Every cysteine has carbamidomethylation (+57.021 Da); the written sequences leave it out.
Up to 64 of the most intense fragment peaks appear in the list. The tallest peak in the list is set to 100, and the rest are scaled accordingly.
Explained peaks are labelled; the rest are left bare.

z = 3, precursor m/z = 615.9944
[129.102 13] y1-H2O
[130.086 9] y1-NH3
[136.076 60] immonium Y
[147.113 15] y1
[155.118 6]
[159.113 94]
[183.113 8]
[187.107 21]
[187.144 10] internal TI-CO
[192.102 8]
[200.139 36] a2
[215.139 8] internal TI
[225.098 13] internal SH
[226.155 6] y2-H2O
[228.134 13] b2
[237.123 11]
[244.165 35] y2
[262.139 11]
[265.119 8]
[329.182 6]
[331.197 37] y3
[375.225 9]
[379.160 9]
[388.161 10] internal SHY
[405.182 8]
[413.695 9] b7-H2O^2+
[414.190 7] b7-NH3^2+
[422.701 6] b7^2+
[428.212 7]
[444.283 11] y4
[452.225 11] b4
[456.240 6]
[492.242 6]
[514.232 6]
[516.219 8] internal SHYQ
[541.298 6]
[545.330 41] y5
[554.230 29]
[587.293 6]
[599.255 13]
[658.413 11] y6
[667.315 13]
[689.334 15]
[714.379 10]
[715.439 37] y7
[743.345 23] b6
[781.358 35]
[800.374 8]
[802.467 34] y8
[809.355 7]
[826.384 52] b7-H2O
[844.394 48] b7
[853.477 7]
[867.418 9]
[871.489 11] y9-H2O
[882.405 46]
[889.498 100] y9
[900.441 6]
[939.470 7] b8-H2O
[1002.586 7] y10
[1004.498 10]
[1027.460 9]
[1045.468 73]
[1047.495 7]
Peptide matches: {"NLSHYQTISSGITLSPK": "secure, 99%"}
Modified residues: none; Monoisotopic mass: 1844.9632 Da; Bonds covered: 13 of 16; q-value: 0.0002; Protein: Outer membrane protein beta-barrel domain-containing protein (PBR_0800, D8E0H5); Location: 605-621; Protein's organism: Segatella baroniae

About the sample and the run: Species: Segatella baroniae B14. Sample details: strain: B14; material: cells; medium: M2-B. Proteolysis: trypsin. Instrument = Q Exactive HF; fragmentation = HCD.